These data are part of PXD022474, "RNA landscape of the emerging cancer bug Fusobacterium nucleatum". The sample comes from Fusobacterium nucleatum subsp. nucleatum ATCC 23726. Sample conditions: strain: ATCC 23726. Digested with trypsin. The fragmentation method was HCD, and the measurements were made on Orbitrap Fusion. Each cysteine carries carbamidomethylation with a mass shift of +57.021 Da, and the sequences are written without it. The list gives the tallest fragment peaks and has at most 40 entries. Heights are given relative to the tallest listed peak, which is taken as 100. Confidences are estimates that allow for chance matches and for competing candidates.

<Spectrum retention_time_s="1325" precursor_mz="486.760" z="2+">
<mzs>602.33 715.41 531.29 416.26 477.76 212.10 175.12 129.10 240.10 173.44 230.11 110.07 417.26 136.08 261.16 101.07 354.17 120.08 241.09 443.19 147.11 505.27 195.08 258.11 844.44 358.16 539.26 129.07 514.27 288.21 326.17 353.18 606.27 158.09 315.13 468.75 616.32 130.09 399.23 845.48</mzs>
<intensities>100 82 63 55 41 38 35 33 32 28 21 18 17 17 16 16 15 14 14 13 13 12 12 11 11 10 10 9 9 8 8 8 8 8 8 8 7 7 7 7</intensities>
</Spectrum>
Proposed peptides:
1. QELADQIR (0.99)
Modified residues: none
Molecular formula: C40H69N13O15
Calculated monoisotopic mass: 971.5036 Da
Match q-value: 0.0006
Measured neutral mass: 971.505 Da
Assigned peaks: y1+ = 175.12 | y2+ = 288.21 | y3+ = 416.26 | y4+ = 531.29 | y5+ = 602.33 | y6+ = 715.41 | b2+ = 258.11 | y1-NH3+ = 158.09 | y3-NH3+ = 399.23 | y4-NH3+ = 514.27 | b2-H2O+ = 240.10 | b3-H2O+ = 353.18 | b3-NH3+ = 354.17 | a1+ = 101.07 | a2+ = 230.11 | precursor-H2O++ = 477.76 | internal ADQ = 315.13